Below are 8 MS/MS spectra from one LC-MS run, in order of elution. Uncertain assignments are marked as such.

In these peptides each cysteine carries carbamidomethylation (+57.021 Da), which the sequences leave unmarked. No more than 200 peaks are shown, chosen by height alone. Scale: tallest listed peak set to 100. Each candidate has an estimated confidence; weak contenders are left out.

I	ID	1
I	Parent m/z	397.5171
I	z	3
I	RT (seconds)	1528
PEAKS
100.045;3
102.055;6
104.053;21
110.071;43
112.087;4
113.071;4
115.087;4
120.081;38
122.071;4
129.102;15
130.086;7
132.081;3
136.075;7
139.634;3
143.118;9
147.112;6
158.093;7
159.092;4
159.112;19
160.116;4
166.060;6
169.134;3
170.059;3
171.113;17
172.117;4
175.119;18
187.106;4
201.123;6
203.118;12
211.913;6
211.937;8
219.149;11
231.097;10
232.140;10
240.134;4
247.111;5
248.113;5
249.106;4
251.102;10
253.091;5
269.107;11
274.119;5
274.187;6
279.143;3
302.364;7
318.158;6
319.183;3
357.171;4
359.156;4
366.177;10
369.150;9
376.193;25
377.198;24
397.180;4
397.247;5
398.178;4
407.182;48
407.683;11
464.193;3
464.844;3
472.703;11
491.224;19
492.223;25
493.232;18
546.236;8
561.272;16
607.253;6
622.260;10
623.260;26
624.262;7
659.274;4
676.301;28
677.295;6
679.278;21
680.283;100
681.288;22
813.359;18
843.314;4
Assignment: VFMHDNSQGR
Confidence: 0.95
Matched intensity: 34%; Order taken from the database: N6-Q8
Identified fragments: y(1) 175.119, y(2) 232.140, y(5) 561.272, y(6) 676.301, y(7) 813.359, y(7)^2 407.182, y(8)^2 472.703, y(9)^2 546.236, y(1)-NH3 158.093, y(6)-NH3 659.274, y(8)-NH3^2 464.193, a(2) 219.149, M immonium 104.053, H immonium 110.071, R-NH3 immonium 112.087, F immonium 120.081, y(7)^2 isotope 407.683, y(6) isotope 677.295

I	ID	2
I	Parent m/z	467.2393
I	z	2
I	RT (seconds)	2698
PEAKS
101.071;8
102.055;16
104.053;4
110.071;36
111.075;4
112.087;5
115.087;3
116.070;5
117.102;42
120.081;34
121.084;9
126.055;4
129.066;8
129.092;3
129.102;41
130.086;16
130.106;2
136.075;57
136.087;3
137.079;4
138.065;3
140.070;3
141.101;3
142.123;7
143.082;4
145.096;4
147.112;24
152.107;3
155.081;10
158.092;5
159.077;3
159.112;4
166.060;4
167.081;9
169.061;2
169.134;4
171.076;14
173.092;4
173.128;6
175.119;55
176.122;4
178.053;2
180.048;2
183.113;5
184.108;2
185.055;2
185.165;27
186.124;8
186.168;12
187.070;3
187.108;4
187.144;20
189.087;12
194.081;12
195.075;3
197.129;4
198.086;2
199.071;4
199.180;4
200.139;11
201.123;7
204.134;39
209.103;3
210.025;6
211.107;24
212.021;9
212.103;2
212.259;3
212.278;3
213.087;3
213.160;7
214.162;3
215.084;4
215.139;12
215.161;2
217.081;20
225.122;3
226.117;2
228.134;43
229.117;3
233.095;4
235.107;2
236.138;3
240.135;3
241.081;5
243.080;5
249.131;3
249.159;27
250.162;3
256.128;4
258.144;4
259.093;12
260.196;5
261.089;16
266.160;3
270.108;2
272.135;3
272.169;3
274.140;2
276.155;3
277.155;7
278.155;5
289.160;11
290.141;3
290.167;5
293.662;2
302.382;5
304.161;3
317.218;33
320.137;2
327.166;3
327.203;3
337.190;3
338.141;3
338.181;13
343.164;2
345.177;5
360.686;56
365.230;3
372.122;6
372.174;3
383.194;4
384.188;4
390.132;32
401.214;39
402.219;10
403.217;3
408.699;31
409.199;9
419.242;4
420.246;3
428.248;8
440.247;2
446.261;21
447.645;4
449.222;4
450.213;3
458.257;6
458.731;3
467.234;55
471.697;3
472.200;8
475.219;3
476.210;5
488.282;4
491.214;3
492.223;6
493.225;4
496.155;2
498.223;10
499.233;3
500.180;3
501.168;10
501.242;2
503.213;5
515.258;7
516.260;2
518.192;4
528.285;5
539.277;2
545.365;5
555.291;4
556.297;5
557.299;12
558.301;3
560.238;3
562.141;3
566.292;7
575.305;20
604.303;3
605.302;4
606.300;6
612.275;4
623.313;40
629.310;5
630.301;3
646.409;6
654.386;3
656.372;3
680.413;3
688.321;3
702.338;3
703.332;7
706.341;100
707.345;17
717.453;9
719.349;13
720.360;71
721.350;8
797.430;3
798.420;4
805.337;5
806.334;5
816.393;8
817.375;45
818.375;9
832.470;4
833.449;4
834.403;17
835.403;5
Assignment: VQMEELGK
Confidence: 0.98
Matched intensity: 35%; Order taken from the database: none
Identified fragments: y(1) 147.112, y(2) 204.134, y(3) 317.218, y(4) 446.261, y(5) 575.305, y(6) 706.341, y(7) 834.403, b(2) 228.134, y(1)-H2O 129.102, y(1)-NH3 130.086, y(2)-H2O 186.124, y(2)-NH3 187.108, y(4)-H2O 428.248, y(7)-H2O 816.393, y(7)-NH3 817.375, y(7)-H2O^2 408.699, b(2)-NH3 211.107, a(2) 200.139, precursor-NH3^2 458.731, precursor^2 467.234, internal MEE-H2O 372.122, internal EEL 372.174, internal MEE 390.132, internal MEEL 503.213, internal QMEE 518.192, Q immonium 101.071, E immonium 102.055, M immonium 104.053, y(1)-H2O isotope 130.106, y(7)-H2O^2 isotope 409.199, y(6) isotope 707.345, y(7)-NH3 isotope 818.375, y(7) isotope 835.403

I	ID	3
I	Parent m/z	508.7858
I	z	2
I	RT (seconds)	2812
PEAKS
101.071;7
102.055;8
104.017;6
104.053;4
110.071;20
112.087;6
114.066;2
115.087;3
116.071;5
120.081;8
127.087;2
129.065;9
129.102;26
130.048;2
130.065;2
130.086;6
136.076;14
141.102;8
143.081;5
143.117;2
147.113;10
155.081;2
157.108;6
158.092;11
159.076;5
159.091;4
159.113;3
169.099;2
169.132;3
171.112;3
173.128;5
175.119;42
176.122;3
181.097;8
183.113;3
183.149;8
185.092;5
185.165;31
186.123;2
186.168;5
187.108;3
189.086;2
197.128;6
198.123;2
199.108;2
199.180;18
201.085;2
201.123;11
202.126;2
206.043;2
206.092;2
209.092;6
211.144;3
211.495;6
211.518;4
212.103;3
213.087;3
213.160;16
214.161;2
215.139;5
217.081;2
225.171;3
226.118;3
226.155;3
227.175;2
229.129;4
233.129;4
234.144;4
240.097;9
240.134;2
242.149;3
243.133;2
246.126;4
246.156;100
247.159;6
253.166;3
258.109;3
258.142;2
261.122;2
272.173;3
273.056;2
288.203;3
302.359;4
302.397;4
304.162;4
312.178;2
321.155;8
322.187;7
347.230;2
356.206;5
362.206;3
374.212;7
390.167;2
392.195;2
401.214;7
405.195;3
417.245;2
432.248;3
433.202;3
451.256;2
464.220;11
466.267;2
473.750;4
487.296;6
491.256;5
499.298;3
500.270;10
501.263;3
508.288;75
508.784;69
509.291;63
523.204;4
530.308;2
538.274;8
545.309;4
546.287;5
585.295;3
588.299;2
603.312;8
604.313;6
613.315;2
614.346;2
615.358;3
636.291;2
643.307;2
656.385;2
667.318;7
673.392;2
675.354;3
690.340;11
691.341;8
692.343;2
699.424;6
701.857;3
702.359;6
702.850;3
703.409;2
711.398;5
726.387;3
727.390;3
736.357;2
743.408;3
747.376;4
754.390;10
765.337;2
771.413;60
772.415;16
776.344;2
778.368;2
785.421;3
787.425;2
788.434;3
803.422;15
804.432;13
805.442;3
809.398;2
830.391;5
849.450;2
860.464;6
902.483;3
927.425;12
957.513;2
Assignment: none found

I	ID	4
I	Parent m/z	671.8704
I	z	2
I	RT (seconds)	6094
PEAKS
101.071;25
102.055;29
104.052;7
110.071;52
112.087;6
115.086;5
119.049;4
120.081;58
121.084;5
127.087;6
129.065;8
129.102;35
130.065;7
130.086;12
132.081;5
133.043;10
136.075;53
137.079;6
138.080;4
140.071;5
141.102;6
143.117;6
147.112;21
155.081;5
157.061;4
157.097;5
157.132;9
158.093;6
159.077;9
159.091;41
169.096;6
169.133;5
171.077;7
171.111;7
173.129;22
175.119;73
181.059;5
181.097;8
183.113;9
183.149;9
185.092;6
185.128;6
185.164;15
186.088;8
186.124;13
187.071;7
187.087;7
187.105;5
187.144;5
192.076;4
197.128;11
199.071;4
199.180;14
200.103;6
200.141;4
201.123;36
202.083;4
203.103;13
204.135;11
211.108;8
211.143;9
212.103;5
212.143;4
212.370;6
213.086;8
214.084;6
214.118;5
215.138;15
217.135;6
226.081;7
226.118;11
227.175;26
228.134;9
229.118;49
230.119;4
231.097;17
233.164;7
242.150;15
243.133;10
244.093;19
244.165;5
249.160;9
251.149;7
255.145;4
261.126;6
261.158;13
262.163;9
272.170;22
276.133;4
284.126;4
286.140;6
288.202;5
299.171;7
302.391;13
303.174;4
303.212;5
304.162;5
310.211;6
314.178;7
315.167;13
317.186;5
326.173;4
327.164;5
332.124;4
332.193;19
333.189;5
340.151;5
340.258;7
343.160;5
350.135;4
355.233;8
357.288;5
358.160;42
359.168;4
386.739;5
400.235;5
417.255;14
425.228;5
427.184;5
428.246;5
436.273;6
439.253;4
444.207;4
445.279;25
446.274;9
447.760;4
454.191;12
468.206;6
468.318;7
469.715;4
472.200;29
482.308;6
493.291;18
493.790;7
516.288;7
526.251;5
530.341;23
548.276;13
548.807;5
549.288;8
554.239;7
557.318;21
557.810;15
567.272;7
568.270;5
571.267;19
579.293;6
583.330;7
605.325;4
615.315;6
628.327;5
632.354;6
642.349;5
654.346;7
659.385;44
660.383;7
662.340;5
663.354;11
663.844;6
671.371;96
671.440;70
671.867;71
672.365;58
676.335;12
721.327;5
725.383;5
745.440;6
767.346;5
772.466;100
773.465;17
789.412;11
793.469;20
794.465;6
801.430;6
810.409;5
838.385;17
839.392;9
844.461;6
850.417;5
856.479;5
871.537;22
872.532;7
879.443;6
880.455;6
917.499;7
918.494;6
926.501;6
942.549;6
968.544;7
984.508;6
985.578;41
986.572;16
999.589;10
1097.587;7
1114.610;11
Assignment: IDENVNNGVLKK
Confidence: 0.80
Identified fragments: y(1) 147.112, y(7) 772.466, y(7)^2 386.739, y(8) 871.537, y(8)^2 436.273, y(9) 985.578, y(9)^2 493.291, y(10) 1114.610, y(10)^2 557.810, y(11)^2 615.315, b(2) 229.118, b(3) 358.160, b(4) 472.200, b(5) 571.267, y(1)-H2O 129.102, y(1)-NH3 130.086, y(9)-NH3 968.544, y(10)-NH3 1097.587, y(10)-H2O^2 548.807, b(2)-H2O 211.108, b(3)-H2O 340.151, b(4)-H2O 454.191, b(5)-NH3 554.239, a(2) 201.123, a(4) 444.207, precursor-NH3^2 663.354, precursor^2 671.867, internal ENV 343.160, E immonium 102.055, b(2) isotope 230.119, b(3) isotope 359.168, y(9)^2 isotope 493.790, precursor^2 isotope 672.365, y(7) isotope 773.465, y(8) isotope 872.532, y(9) isotope 986.572

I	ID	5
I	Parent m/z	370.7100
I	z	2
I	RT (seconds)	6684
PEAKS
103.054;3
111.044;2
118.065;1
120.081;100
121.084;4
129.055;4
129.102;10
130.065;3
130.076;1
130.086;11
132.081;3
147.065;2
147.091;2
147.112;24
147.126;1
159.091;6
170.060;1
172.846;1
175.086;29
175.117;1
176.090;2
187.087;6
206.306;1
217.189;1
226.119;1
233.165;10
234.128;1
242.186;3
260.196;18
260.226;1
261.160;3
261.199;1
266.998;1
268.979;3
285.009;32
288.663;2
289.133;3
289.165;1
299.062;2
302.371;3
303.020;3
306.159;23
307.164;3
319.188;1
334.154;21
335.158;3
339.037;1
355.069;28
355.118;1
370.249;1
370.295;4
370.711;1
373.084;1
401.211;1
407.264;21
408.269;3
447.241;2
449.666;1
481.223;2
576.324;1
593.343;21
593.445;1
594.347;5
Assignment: no peptide assigned

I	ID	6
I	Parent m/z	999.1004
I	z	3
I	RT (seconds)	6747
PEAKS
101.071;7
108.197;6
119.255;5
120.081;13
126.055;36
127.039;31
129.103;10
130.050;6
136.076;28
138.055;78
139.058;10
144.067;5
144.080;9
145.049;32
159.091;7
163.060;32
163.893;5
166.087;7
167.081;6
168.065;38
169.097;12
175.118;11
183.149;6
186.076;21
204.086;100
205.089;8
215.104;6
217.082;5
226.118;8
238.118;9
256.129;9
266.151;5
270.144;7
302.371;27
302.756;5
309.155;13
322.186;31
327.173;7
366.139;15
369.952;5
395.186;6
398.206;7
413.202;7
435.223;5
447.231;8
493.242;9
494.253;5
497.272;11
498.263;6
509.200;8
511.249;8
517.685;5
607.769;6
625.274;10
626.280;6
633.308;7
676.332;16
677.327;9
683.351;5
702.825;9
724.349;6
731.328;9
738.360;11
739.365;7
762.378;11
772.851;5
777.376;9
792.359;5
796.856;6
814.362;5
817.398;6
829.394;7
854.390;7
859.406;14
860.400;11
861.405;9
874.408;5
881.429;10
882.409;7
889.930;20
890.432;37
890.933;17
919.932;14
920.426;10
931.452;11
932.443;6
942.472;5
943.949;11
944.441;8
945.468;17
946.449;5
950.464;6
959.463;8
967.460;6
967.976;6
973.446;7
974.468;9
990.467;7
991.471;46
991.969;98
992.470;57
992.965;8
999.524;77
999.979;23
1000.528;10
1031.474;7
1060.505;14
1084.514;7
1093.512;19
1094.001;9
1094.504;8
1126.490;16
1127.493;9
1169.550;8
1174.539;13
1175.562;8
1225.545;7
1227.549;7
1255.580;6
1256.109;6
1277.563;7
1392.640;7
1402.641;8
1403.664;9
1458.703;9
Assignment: not identified

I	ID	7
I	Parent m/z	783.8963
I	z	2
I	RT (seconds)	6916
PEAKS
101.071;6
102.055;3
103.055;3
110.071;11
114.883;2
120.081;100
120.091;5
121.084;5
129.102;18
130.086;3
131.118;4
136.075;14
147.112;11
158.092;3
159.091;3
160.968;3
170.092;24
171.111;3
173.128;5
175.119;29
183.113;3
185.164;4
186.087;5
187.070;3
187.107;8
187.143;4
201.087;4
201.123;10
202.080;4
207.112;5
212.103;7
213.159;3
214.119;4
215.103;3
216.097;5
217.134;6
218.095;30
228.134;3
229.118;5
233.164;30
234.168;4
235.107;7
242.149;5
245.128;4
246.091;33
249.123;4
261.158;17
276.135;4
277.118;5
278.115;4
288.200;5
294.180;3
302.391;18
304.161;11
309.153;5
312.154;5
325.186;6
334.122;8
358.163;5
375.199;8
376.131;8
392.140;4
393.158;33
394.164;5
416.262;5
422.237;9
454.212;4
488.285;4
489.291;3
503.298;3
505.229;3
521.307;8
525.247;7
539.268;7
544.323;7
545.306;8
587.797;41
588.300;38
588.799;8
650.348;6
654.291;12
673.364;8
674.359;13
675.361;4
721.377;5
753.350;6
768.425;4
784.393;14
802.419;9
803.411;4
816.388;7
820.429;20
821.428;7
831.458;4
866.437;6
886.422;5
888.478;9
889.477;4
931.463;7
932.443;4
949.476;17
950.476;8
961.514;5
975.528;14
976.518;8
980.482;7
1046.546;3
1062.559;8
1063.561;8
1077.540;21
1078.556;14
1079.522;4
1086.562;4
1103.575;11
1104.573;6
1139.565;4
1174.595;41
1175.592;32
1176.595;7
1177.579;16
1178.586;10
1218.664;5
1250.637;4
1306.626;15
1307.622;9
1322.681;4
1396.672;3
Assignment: LFEDLEFQQLER
Confidence: 0.98
Matched intensity: 31%; Order taken from the database: L1-F2, Q9-L10
Identified fragments: y(1) 175.119, y(2) 304.161, y(4) 545.306, y(5) 673.364, y(6) 820.429, y(7) 949.476, y(8) 1062.559, y(9) 1177.579, y(10) 1306.626, b(2) 261.158, b(4) 505.229, y(1)-NH3 158.092, y(6)-H2O 802.419, y(6)-NH3 803.411, y(7)-H2O 931.463, y(7)-NH3 932.443, a(2) 233.164, internal EDL 358.163, internal FED 392.140, Q immonium 101.071, E immonium 102.055, F immonium 120.081, F immonium isotope 121.084, a(2) isotope 234.168, y(6) isotope 821.428, y(7) isotope 950.476, y(8) isotope 1063.561, y(9) isotope 1178.586, y(10) isotope 1307.622

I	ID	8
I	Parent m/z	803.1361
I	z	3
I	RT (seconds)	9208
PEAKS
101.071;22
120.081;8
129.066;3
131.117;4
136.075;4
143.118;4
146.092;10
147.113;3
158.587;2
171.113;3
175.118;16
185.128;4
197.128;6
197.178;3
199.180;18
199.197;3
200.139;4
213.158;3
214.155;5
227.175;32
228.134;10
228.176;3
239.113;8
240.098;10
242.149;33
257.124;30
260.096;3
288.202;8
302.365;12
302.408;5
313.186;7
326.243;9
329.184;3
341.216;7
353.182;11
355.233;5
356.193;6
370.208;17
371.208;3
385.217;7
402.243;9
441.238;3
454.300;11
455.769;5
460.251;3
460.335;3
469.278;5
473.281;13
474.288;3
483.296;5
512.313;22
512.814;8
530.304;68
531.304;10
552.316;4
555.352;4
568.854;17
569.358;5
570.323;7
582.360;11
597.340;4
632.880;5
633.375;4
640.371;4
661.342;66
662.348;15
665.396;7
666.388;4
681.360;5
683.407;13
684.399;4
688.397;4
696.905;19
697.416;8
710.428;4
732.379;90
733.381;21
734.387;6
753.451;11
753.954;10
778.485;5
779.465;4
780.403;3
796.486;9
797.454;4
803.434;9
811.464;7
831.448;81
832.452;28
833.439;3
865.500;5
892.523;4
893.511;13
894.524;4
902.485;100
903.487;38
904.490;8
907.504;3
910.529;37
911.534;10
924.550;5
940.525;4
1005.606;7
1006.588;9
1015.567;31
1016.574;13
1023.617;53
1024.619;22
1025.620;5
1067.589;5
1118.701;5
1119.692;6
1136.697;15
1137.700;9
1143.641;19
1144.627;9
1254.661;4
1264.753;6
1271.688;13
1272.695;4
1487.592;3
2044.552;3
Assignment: ILVQQTLNILQQLAVAMGANIR
Confidence: 0.99
Matched intensity: 78%; Order taken from the database: none
Identified fragments: y(1) 175.118, y(2) 288.202, y(3) 402.243, y(4) 473.281, y(5) 530.304, y(6) 661.342, y(7) 732.379, y(8) 831.448, y(9) 902.485, y(10) 1015.567, y(12) 1271.688, b(2) 227.175, b(3) 326.243, b(4) 454.300, b(5) 582.360, b(6) 683.407, b(7) 796.486, b(8) 910.529, b(9) 1023.617, b(10) 1136.697, b(11) 1264.753, y(3)-NH3 385.217, y(12)-NH3 1254.661, b(6)-H2O 665.396, b(7)-H2O 778.485, b(7)-NH3 779.465, b(8)-H2O 892.523, b(8)-NH3 893.511, b(9)-H2O 1005.606, b(9)-NH3 1006.588, b(10)-H2O 1118.701, a(2) 199.180, precursor-NH3^3 797.454, internal GA 129.066, internal AV-CO 143.118, internal AV 171.113, internal LA 185.128, internal VQ-CO 200.139, internal LV 213.158, internal LQ-CO 214.155, internal VQ 228.134, internal LQ 242.149, internal QQ 257.124, internal QLA 313.186, internal TLN 329.184, internal LVQ 341.216, internal ILQ 355.233, internal VQQ 356.193, internal LQQ 370.208, internal QQLA 441.238, internal LVQQ 469.278, internal ILQQ 483.296, Q immonium 101.071, b(2) isotope 228.176, internal LQQ isotope 371.208, y(4) isotope 474.288, y(5) isotope 531.304, y(6) isotope 662.348, b(6)-H2O isotope 666.388, b(6) isotope 684.399, y(7) isotope 733.381, y(7) 2nd isotope 734.387, y(8) isotope 832.452, b(8)-NH3 isotope 894.524, y(9) isotope 903.487, y(9) 2nd isotope 904.490, b(8) isotope 911.534, y(10) isotope 1016.574, b(9) isotope 1024.619, b(9) 2nd isotope 1025.620, b(10)-H2O isotope 1119.692, b(10) isotope 1137.700, y(12) isotope 1272.695

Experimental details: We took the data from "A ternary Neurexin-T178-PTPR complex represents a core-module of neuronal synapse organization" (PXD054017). Species in the dataset: Mus musculus and Rattus norvegicus. Recorded for this sample: material: brain membrane fraction; treatment: none (input membranes); method: Q Exactive HF-X, HCD top25. The sample was digested using trypsin. Precursors were fragmented using HCD.